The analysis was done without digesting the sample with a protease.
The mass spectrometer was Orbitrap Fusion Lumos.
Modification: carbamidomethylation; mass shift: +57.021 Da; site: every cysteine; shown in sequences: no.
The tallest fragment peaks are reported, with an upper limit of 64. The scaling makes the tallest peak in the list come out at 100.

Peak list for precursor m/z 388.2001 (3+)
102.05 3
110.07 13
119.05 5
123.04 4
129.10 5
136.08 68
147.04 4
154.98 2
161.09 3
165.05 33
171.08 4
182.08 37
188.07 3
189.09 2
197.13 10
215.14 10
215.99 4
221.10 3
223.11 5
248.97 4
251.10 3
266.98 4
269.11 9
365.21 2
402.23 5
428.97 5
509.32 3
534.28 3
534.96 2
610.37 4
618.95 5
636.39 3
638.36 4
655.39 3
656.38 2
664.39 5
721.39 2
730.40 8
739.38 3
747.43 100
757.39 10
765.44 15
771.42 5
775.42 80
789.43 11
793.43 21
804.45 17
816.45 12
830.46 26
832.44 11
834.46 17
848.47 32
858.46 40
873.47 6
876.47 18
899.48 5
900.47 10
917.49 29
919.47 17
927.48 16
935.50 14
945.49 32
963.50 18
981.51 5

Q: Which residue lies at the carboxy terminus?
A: Residue: tyrosine (Y).

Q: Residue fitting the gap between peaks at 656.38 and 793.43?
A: The residue matching the gap of 137.05 is histidine (H), residue mass 137.06.

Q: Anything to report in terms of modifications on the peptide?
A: No modification to report.

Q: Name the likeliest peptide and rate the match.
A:
1. ELKREHTSY (0.99)

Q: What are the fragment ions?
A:
102.05 a1
110.07 immonium H
136.08 immonium Y
182.08 y1
215.14 a2
251.10 y2-H2O
269.11 y2
509.32 b4-H2O
638.36 b5-H2O
656.38 b5
765.44 a6
775.42 b6-H2O
793.43 b6
876.47 b7-H2O
963.50 b8-H2O
981.51 b8

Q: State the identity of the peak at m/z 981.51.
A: Peak m/z 981.51 -> b8: the first 8 residues (ELKREHTS), charge 1+.

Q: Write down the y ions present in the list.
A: y1 and y2.

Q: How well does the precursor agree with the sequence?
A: m/z calculated: 388.1999. Resulting error: +0.5 ppm.

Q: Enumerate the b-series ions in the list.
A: b5, b6 and b8.